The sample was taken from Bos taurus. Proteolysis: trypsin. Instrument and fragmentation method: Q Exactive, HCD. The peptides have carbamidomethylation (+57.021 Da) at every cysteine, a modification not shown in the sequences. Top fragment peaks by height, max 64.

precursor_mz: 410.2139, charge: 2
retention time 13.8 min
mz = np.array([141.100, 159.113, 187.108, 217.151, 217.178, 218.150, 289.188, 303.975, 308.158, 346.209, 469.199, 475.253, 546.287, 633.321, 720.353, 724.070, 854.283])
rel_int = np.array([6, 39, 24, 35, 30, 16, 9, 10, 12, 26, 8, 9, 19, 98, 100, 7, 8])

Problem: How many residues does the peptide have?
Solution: A total of 9 residues.

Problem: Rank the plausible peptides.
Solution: VSSAEGAAK
Estimated probability: 99%

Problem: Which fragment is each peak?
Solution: 218.150 -> y2 +AK; 289.188 -> y3 +A; 346.209 -> y4 +G; 475.253 -> y5 +E; 546.287 -> y6 +A; 633.321 -> y7 +S; 720.353 -> y8 +S; 187.108 -> b2 +VS; 308.158 -> y7-H2O²⁺; 159.113 -> a2

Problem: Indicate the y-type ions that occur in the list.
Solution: y2, y3, y4, y5, y6, y7 and y8.

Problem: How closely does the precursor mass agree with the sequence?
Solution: The deviation from the calculated m/z of 410.2140 is -0.2 ppm.